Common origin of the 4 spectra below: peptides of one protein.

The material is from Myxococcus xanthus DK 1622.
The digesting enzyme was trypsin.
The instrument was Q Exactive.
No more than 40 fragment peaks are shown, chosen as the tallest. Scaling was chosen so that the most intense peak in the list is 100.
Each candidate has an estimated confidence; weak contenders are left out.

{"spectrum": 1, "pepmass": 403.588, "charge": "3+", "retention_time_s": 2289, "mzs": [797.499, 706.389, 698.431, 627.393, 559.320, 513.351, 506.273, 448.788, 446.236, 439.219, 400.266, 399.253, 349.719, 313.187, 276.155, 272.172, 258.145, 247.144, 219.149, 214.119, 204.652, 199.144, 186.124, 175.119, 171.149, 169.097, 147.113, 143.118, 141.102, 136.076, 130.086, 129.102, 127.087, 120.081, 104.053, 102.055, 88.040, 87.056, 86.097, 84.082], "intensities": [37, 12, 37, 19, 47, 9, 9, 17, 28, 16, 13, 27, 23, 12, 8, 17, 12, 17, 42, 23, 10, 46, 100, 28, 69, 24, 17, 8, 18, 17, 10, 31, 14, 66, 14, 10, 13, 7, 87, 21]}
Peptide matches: {"NVVVVANLKPR": "99%"}
Assignments:
Imm-K-NH3 84.082
Imm-L/I 86.097
a(1) 87.056
int VV-CO 171.149
y(1) 175.119
a(2) 186.124
int VV 199.144
b(2) 214.119
y(2) 272.172
b(3) 313.187
y(6)++ 349.719
y(7)++ 399.253
y(3) 400.266
y(8)++ 448.788
y(4) 513.351
y(5) 627.393
y(6) 698.431
y(7) 797.499

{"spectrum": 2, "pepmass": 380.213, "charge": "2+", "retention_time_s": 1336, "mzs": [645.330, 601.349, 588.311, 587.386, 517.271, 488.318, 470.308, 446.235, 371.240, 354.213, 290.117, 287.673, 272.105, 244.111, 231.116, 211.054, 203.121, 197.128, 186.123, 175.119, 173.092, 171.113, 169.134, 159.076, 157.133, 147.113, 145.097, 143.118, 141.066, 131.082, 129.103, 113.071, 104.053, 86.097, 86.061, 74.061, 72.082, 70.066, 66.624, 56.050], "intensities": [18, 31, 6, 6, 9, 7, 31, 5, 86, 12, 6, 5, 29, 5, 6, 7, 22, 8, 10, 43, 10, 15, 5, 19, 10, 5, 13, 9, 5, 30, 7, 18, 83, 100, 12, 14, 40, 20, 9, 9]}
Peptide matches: {"GTMVPVR": "99%"}
Assignments:
Imm-P 70.066
Imm-V 72.082
Imm-T 74.061
Imm-M 104.053
a(2) 131.082
b(2)-H2O 141.066
b(2) 159.076
int VP-CO 169.134
y(1) 175.119
int VP 197.128
int MV-CO 203.121
int MV 231.116
b(3)-H2O 272.105
b(3) 290.117
y(3)-NH3 354.213
y(3) 371.240
y(4) 470.308
y(5) 601.349

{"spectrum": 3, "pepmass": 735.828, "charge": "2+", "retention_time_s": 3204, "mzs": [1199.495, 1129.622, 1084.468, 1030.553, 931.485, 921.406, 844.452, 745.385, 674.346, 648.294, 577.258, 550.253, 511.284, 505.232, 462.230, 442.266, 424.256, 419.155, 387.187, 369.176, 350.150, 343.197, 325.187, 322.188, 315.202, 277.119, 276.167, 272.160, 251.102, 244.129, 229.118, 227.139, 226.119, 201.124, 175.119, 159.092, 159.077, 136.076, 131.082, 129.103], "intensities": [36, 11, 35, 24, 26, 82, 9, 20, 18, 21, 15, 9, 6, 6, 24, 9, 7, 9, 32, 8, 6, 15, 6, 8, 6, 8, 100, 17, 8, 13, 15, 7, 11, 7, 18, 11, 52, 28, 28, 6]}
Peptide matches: {"SALDYWSADADTR": "99%"}
Assignments:
a(2) 131.082
Imm-Y 136.076
b(2) 159.077
Imm-W 159.092
y(1) 175.119
int LD-CO 201.124
int LD 229.118
b(3) 272.160
y(2) 276.167
int YW 350.150
b(4)-H2O 369.176
b(4) 387.187
y(4) 462.230
b(5) 550.253
y(5) 577.258
y(6) 648.294
y(8) 921.406
y(9) 1084.468
y(10) 1199.495
Probable second peptide in the scan: GSVVVVSVAPSVDTR (2+, m/z 736.41): b(3) 244.129, b(4) 343.197, b(5) 442.266, y(6) 674.346, y(7) 745.385, y(8) 844.452, y(9) 931.485, y(10) 1030.553, y(11) 1129.622

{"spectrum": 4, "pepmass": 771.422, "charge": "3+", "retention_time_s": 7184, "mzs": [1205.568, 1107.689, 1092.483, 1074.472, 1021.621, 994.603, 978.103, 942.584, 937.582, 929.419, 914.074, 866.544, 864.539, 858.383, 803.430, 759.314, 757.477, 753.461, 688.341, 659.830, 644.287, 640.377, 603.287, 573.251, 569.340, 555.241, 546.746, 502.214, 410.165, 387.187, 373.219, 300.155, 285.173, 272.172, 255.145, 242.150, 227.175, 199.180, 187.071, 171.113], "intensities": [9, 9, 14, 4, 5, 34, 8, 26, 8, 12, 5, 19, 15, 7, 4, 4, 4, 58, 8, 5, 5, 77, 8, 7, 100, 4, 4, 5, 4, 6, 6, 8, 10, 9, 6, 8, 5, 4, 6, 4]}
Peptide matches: {"ADLSDAADVAYLLGALLAPVTPR": "99%"}
Assignments:
int VA 171.113
b(2) 187.071
int LL-CO 199.180
int LL 227.175
int LGA 242.150
y(2)-NH3 255.145
y(2) 272.172
y(5)++ 285.173
b(3) 300.155
y(3) 373.219
b(4) 387.187
b(5) 502.214
b(6)-H2O 555.241
y(5) 569.340
b(6) 573.251
y(6) 640.377
b(7) 644.287
y(7) 753.461
b(8) 759.314
b(9) 858.383
y(8) 866.544
b(10) 929.419
y(9) 937.582
y(10) 994.603
b(11)-H2O 1074.472
b(11) 1092.483
y(11) 1107.689
b(12) 1205.568

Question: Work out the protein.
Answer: Methionine--tRNA ligase (metG, Q1D8K2).

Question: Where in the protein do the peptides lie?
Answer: SALDYWSADADTR (275-287), GTMVPVR (337-343), ADLSDAADVAYLLGALLAPVTPR (475-497), NVVVVANLKPR (657-667).

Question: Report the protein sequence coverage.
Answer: 54 of 703 residues covered (8%).